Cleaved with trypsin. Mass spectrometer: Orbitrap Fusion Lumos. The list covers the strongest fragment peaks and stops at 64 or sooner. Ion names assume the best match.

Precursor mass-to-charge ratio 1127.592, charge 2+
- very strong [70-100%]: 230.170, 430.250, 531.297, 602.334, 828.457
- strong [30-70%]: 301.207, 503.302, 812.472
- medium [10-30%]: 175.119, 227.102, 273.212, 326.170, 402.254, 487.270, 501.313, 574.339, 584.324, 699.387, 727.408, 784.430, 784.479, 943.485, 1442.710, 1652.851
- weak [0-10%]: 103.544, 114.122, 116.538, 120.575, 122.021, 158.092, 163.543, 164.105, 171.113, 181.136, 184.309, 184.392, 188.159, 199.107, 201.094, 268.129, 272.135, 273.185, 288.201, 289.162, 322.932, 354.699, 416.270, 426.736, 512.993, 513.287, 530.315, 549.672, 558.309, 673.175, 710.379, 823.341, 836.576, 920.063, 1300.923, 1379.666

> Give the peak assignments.
  175.119 y1
  289.162 y2
  501.313 y4
  727.408 y6
  828.457 y7
  943.485 y8
  1442.710 y13
  1652.851 y15
  301.207 b1
  430.250 b2
  531.297 b3
  602.334 b4
  699.387 b5
  812.472 b6
  158.092 y1-NH3
  272.135 y2-NH3
  710.379 y6-NH3
  513.287 b3-H2O
  584.324 b4-H2O
  273.212 a1
  402.254 a2
  503.302 a3
  574.339 a4
  784.479 a6
  171.113 internal PT-CO
  199.107 internal PT
  227.102 internal PE
  326.170 internal PEV
  230.170 whole tag

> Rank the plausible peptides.
[+229.1629]-AETAPLPTSVDDTPEVLNR (very high)

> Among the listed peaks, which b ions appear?
b1, b2, b3, b4, b5 and b6.

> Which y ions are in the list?
y1, y2, y4, y6, y7, y8, y13 and y15.

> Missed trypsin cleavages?
It has none.